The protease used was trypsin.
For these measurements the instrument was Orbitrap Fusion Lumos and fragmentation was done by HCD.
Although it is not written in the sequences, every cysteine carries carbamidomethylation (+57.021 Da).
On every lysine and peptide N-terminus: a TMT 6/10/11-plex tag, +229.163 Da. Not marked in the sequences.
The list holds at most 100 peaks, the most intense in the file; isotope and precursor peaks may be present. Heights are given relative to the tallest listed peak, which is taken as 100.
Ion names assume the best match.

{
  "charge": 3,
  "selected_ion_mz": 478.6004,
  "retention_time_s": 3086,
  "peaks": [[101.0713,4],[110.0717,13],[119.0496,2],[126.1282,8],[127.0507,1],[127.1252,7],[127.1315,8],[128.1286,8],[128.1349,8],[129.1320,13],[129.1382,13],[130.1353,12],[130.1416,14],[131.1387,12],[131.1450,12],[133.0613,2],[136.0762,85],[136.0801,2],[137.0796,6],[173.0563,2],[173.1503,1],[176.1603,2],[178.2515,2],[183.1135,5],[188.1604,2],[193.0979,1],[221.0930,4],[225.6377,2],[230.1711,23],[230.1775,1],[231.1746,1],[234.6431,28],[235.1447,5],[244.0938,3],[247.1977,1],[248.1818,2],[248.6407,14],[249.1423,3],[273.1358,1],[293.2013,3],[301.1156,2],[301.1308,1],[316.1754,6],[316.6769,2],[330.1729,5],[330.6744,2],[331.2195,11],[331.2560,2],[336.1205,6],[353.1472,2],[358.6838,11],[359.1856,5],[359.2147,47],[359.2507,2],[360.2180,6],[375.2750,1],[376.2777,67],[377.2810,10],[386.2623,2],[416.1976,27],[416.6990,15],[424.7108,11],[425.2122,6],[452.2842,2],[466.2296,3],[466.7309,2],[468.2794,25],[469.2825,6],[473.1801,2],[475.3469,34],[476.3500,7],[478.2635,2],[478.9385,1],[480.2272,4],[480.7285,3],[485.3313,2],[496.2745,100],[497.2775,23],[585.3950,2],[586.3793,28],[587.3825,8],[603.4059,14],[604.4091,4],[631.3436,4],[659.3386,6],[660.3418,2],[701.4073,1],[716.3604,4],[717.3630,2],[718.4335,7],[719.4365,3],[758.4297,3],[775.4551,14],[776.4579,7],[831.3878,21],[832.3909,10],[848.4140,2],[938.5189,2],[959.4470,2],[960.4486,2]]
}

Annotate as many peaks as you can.
imm(Q) 101.0713
imm(H) 110.0717
reporter 126.1282
reporter 127.1252
reporter 127.1315
reporter 128.1286
reporter 128.1349
reporter 129.1320
reporter 129.1382
reporter 130.1353
reporter 130.1416
reporter 131.1387
reporter 131.1450
imm(Y) 136.0762
imm(Y) isotope 137.0796
GD internal 173.0563
YG-CO internal 193.0979
YG internal 221.0930
intact tag 230.1711
intact tag isotope 231.1746
DQ internal 244.0938
b2 2+ 248.6407
b2 2+ isotope 249.1423
HY-CO internal 273.1358
GDQ internal 301.1156
HY internal 301.1308
b3 2+ 330.1729
b3 2+ isotope 330.6744
a1 331.2195
YGD internal 336.1205
b4 2+ 358.6838
b4 2+ isotope 359.1856
b1 359.2147
y1-NH3 359.2507
b1 isotope 360.2180
y1 376.2777
y1 isotope 377.2810
b5 2+ 416.1976
b5 2+ isotope 416.6990
a2 468.2794
a2 isotope 469.2825
HYGD internal 473.1801
y2 475.3469
y2 isotope 476.3500
b6 2+ 480.2272
b6 2+ isotope 480.7285
b2 496.2745
b2 isotope 497.2775
y3-H2O 585.3950
y3-NH3 586.3793
y3-NH3 isotope 587.3825
y3 603.4059
y3 isotope 604.4091
a3 631.3436
b3 659.3386
b3 isotope 660.3418
y4-NH3 701.4073
b4 716.3604
b4 isotope 717.3630
y4 718.4335
y4 isotope 719.4365
y5-NH3 758.4297
y5 775.4551
y5 isotope 776.4579
b5 831.3878
b5 isotope 832.3909
y6 938.5189
b6 959.4470
b6 isotope 960.4486

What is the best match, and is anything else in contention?
#1 EHYGDQVK (confidence 0.99)

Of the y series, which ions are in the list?
y1, y2, y3, y4, y5 and y6.

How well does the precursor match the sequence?
Compared with the calculated m/z (478.5978), the error amounts to +5.4 ppm.